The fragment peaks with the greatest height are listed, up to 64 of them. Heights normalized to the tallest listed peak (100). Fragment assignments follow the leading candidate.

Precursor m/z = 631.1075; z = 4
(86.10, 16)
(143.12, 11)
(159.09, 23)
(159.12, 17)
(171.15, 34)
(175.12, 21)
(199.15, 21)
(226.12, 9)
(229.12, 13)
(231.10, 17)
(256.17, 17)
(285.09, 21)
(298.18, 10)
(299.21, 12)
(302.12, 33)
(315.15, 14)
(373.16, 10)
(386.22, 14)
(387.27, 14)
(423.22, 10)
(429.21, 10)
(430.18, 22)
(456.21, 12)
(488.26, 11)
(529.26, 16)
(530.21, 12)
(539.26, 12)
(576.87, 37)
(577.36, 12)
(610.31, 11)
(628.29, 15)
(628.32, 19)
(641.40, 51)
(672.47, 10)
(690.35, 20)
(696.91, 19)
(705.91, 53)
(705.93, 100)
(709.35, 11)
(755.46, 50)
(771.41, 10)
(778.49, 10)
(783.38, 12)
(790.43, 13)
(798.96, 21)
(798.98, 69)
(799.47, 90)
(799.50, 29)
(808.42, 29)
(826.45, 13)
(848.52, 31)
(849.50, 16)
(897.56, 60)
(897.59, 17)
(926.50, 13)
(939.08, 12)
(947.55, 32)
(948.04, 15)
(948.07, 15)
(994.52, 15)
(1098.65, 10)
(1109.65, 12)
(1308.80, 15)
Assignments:
  897.56 y8
  705.91 y12^2+
  641.40 y11^2+
  755.46 y13^2+
  576.87 y10^2+
  171.15 a2
  947.55 y17^2+
  159.09 immonium W
  199.15 b2
  798.96 y14^2+
  175.12 y1
  696.91 y12-H2O^2+
  628.32 b6
  256.17 b3
  86.10 immonium L/I
  994.52 b10-H2O
  315.15 int. GAW
  387.27 y3
  790.43 y14-NH3^2+
  610.31 b6-H2O
  298.18 int. PTV
  373.16 int. AWD
Proposed peptide: VVGAWDPTVSVEEVRPQITALVR
How sure: 0.90
Alternative assignments: none
PTMs: none; Elemental formula: C113H185N31O34; Calculated mass: 2520.3700 Da; Mass error: +12.2 ppm; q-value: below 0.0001; From protein: Glutathione peroxidase 7 (GPX7, Q96SL4); Species: Homo sapiens

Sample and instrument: Sample organism: Homo sapiens. Cleaved with trypsin. Measurements were performed with TripleTOF 5600 as the instrument.